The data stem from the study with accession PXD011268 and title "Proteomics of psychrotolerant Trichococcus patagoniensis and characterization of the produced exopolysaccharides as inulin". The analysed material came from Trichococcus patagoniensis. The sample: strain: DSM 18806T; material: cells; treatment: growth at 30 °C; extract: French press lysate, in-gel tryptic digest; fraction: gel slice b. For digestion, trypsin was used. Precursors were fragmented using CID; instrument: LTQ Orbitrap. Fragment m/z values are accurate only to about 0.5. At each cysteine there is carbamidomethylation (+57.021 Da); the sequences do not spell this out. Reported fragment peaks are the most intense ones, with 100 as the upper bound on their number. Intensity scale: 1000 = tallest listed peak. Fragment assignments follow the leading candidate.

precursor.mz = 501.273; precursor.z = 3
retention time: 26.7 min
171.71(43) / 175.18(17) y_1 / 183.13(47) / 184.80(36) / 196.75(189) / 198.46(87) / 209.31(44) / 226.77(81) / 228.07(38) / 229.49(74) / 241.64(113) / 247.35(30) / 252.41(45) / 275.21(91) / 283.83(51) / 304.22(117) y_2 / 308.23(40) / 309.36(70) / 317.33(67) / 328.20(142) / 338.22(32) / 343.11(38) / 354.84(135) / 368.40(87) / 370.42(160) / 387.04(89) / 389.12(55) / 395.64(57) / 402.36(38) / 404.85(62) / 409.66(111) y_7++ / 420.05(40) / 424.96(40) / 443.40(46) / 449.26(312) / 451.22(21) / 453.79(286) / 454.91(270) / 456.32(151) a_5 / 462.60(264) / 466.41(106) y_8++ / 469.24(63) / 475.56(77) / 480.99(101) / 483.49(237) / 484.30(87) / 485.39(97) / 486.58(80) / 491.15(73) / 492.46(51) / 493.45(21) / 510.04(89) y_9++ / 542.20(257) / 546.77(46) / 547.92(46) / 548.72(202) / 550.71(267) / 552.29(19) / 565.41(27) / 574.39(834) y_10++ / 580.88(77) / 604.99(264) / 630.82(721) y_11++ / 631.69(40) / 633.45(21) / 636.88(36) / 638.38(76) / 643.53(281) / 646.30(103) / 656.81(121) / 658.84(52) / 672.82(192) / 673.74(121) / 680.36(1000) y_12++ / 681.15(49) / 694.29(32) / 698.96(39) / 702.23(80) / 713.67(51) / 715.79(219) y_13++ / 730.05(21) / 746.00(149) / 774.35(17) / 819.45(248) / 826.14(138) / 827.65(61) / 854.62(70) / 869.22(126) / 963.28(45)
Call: AAVLESIADRTAER (99%)
PTMs: none; Theoretical neutral mass: 1500.7896 Da; Share of listed intensity explained: 31%; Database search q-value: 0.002; Species: Trichococcus patagoniensis; Measured neutral mass: 1500.797 Da; Residues the ladder does not order: A8-A12